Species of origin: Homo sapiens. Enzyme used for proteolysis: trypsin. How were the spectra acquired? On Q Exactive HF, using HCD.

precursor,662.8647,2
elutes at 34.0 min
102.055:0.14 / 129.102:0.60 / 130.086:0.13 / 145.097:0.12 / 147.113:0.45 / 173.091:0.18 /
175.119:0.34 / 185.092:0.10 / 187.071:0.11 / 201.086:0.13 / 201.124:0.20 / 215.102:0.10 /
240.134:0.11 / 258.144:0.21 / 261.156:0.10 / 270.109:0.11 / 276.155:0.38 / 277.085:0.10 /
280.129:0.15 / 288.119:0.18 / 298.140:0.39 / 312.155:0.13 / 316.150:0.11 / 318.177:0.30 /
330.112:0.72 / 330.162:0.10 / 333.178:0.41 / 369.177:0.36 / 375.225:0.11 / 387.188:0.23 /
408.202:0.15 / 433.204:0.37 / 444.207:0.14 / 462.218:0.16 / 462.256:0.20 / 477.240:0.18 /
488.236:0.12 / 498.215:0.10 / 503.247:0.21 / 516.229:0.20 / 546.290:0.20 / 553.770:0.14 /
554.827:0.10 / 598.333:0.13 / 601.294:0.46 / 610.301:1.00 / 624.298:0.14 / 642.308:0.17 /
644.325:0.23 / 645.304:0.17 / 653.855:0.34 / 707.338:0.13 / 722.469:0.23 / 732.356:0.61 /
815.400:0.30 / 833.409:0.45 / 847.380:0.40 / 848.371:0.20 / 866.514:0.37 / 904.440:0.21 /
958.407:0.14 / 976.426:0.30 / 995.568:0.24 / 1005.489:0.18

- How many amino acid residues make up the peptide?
  12 residues in total.

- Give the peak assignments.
  - a1, 102.055
- y1-H2O, 129.102
- y1-NH3, 130.086
- y1, 147.113
- b3-H2O, 312.155
- b3, 330.162
- b9^2, 477.240
- a5, 488.236
- b5-H2O, 498.215
- b5, 516.229
- y10^2, 554.827
- y11^2, 598.333
- prec-H2O^2, 653.855
- y6, 722.469
- y8, 866.514
- y9, 995.568

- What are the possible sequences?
  ESLEGSPRPPKK (near certain)

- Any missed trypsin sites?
  Uncut after K11; total 1.